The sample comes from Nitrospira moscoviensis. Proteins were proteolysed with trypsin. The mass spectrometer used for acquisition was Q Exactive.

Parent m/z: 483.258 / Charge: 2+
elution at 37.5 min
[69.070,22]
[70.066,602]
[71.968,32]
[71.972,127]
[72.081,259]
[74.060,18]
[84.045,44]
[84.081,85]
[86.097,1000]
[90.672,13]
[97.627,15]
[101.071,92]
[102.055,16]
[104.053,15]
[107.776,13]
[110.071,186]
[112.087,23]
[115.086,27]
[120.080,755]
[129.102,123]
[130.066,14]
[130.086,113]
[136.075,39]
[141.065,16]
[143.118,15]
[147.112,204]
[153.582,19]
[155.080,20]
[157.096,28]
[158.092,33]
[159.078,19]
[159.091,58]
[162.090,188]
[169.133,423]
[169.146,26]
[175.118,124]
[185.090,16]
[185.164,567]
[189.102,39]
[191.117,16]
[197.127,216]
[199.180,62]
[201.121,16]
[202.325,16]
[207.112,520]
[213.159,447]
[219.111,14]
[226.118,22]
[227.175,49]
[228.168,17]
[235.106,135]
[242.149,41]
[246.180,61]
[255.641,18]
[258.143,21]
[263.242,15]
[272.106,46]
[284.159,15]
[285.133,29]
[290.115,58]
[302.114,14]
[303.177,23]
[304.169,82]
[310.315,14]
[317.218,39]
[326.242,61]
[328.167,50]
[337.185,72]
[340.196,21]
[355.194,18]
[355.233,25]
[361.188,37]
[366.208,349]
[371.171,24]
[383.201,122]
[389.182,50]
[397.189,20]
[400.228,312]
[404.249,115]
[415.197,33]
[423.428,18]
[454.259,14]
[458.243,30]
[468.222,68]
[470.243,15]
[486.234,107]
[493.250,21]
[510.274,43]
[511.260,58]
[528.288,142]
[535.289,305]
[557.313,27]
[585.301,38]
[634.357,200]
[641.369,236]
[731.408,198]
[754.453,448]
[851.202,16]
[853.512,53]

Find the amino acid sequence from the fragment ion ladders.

Neutral mass 964.501 Da (precursor m/z 483.258, 2+).

Beginning at water plus a proton (19.018), read the y ions from the C-terminus:
y1 147.112: +128.094 = K
y2 246.180: +99.068 = V
y3 317.218: +71.038 = A
y4 404.249: +87.031 = S
y5 535.289: +131.040 = M
y6 634.357: +99.068 = V
y7 731.408: +97.051 = P
End of the y ladder to MH+: 234.10 = a gap consistent with A + Y, or F + S, or H + P

What the steps support is {234.10}PVMSAVK; they leave the rest open.

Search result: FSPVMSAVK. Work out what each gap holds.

234.10 = FS (calculated 234.100)
Whole peptide: calculated 964.505 Da, measured 964.501.

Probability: 99%
Fragment annotation:
70.066	imm P
72.081	imm V
84.081	imm K-NH3
104.053	imm M
120.080	imm F
129.102	y_1-H2O+
130.086	y_1-NH3+
147.112	y_1+
207.112	a_2+
228.168	y_2-H2O+
235.106	b_2+
246.180	y_2+
258.143	SAV internal
272.106	MSA-H2O internal
284.159	SPV internal
290.115	MSA internal
317.218	y_3+
328.167	PVM internal
366.208	y_7++
389.182	VMSA internal
404.249	y_4+
415.197	SPVM internal
486.234	PVMSA internal
535.289	y_5+
585.301	PVMSAV internal
634.357	y_6+
731.408	y_7+
Another precursor seems to contribute: IVILQPGAR, 2+, precursor 483.81. Ions: y_1+ 175.118, b_2+ 213.159, y_3+ 303.177, b_3+ 326.242, y_4+ 400.228, y_5+ 528.288, y_6+ 641.369, y_7+ 754.453